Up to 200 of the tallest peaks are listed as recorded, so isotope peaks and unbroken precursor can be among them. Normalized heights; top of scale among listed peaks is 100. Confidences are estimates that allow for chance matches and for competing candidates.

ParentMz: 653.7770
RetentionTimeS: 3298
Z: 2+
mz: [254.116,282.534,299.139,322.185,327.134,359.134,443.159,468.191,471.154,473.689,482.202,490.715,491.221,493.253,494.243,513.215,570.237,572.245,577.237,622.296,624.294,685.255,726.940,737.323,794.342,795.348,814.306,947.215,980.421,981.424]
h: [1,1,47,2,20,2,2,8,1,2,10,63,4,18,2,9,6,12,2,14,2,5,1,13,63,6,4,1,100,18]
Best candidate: YYWGDEGNFR
Est. probability: 0.99
Close rivals: none in contention
Mods: none | Share of listed intensity explained: 95% | Backbone bonds with an ion: 7 of 9 | Peptide ends: one end was not made by the enzyme | Order taken from the database: G7-N8, F9-R10
Marked peaks:
* 322.185 = y2 +FR
* 493.253 = y4 +GN
* 622.296 = y5 +E
* 737.323 = y6 +D
* 794.342 = y7 +G
* 980.421 = y8 +W
* 490.715 = y8++
* 572.245 = y9++ +Y
* 327.134 = b2 +YY
* 513.215 = b3 +W
* 570.237 = b4 +G
* 685.255 = b5 +D
* 814.306 = b6 +E
* 482.202 = y8-NH3++
* 299.139 = a2
* 359.134 = int(WGD)
* 491.221 = y8++ 13C
* 795.348 = y7 13C
* 981.424 = y8 13C

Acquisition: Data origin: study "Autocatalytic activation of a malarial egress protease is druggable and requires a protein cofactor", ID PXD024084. The sample analysed here came from Plasmodium falciparum 3D7. The sample: material: schizonts (in human erythrocytes); extract: anti-HA immunoprecipitate, SDS-PAGE gel band; fraction: gel band G. For digestion, trypsin was used. Setup: Orbitrap Fusion Lumos, CID.